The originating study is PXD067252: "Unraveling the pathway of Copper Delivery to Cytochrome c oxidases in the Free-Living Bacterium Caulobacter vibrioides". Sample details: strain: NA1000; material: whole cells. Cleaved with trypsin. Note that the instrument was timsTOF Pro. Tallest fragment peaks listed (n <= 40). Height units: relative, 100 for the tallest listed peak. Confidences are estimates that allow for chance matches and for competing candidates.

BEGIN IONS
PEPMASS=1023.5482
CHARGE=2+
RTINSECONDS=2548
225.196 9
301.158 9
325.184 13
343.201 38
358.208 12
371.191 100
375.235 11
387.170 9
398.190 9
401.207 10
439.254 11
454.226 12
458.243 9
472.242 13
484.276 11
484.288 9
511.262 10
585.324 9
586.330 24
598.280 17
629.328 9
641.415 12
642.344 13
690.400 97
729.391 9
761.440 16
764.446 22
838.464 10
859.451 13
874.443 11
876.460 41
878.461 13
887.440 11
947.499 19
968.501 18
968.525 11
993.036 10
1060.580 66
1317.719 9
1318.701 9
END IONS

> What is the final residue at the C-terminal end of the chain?
Arginine (R)

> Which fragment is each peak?
343.201 is a4, 358.208 is y3-NH3, 371.191 is b4, 375.235 is y3, 484.276 is b5, 585.324 is b6, 642.344 is b7, 690.400 is y6, 729.391 is b8, 761.440 is y7, 838.464 is y17^2, 859.451 is a10, 876.460 is y8, 887.440 is b10, 947.499 is y9, 968.501 is b11-H2O, 1060.580 is y10, 1317.719 is y13

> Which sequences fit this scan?
ADAIITGSGTVLADAPAFTVR (confidence 99%)